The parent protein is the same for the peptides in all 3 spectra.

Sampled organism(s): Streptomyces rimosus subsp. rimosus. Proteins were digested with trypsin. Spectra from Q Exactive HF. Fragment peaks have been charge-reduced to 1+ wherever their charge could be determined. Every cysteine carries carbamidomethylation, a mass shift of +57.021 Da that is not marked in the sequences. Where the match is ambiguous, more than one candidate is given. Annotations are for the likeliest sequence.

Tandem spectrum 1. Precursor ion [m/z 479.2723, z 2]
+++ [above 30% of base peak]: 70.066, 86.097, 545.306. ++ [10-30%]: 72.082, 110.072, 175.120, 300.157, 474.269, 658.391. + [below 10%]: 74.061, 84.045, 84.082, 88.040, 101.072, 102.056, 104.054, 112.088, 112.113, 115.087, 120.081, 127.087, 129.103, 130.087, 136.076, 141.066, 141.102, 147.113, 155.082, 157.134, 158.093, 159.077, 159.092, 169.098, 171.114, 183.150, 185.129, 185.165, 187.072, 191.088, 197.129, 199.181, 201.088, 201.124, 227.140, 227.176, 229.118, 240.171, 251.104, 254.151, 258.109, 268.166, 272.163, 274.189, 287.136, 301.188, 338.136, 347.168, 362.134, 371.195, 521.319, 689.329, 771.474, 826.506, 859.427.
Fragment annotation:
m/z 86.10: imm(L/I)
m/z 545.31: y5
m/z 658.39: y6
m/z 474.27: y4
m/z 175.12: y1
m/z 300.16: b3
m/z 102.06: imm(E)
m/z 187.07: b2
m/z 199.18: int LL-CO
m/z 771.47: y7
m/z 159.08: a2
m/z 84.05: imm(E-H2O)
m/z 157.13: int LA-CO
m/z 227.18: int LL
m/z 287.14: y2-NH3
m/z 201.12: int DL-CO
m/z 112.09: imm(R-NH3)
m/z 185.13: int LA
m/z 158.09: y1-NH3
m/z 371.20: int AGIE
m/z 272.16: a3
m/z 88.04: imm(D)
m/z 229.12: int DL
m/z 171.11: int GI
Proposed peptide: ADLLAGIER (prob. 99%)

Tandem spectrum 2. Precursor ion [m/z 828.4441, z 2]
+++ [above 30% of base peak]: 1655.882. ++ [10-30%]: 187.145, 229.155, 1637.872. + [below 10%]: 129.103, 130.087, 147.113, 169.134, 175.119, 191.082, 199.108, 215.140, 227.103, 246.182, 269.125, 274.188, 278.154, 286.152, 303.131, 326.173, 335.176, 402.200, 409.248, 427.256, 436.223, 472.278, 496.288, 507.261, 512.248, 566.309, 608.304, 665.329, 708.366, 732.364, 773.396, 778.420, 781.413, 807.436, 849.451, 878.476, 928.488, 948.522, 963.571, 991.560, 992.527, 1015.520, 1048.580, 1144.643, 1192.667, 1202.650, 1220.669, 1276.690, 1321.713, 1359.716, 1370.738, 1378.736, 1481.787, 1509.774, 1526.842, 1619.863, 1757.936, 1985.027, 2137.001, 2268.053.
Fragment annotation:
m/z 1655.88: precursor
m/z 147.11: y1
m/z 878.48: b8
m/z 665.33: y7
m/z 335.18: y3
m/z 436.22: y4
m/z 129.10: y1-H2O
m/z 1526.84: y15
m/z 269.13: b2-NH3
m/z 1048.58: b10
m/z 1144.64: y12
m/z 286.15: b2
m/z 807.44: b7
m/z 512.25: b4
m/z 991.56: b9
m/z 278.15: y2
m/z 130.09: y1-NH3
m/z 1378.74: b14
m/z 1370.74: y14
m/z 849.45: y9
m/z 1321.71: b13
m/z 1481.79: a15
m/z 507.26: y5
m/z 778.42: y8
m/z 1509.77: b15
m/z 1192.67: a12
m/z 1220.67: b12
m/z 963.57: a9
m/z 608.30: y6
m/z 1202.65: b12-H2O
m/z 496.29: b9²⁺
m/z 566.31: b11-H2O²⁺
m/z 326.17: int EPV
m/z 948.52: y10
m/z 708.37: b6
Proposed peptide: ERPEPVVAIGTATGMK (prob. 99%)

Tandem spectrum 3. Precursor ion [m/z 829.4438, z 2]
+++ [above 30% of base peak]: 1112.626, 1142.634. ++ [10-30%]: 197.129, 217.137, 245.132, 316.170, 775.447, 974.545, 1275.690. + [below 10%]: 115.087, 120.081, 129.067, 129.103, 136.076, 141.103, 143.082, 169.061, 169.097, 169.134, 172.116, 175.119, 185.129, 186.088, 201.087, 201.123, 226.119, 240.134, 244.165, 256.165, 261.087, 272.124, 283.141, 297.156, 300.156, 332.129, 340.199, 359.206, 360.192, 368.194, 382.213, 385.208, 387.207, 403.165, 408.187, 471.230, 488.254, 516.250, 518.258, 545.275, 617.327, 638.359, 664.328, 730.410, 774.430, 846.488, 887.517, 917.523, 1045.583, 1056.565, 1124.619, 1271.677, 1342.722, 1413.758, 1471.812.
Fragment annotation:
m/z 1142.63: y12
m/z 775.45: y7
m/z 316.17: b3
m/z 217.14: a2
m/z 974.55: y10
m/z 245.13: b2
m/z 846.49: y8
m/z 175.12: y1
m/z 1271.68: y13
m/z 272.12: int AAE
m/z 387.21: b4
m/z 1045.58: y11
m/z 143.08: int AA
m/z 1342.72: y14
m/z 368.19: int PAGAA
m/z 226.12: int PAG
m/z 297.16: int PAGA
m/z 917.52: y9
m/z 201.09: int AE
m/z 1413.76: y15
m/z 169.10: int PA
m/z 488.25: a5
m/z 385.21: int IAAE
m/z 1124.62: y12-H2O
m/z 115.09: int AA-CO
m/z 516.25: b5
m/z 141.10: int PA-CO
m/z 256.17: int IAA
m/z 120.08: imm(F)
m/z 185.13: int IA
m/z 129.07: int AG
m/z 240.13: int AAP
Proposed peptide: MIAAEPAGAAPFTAALR (prob. 99%)

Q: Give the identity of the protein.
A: Threonine synthase (thrC1, A0ABY3YSP5).

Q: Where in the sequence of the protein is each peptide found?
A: ADLLAGIER (253-261), MIAAEPAGAAPFTAALR (278-294), ERPEPVVAIGTATGMK (375-390).

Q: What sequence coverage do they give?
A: Coverage 11% (42/396 residues).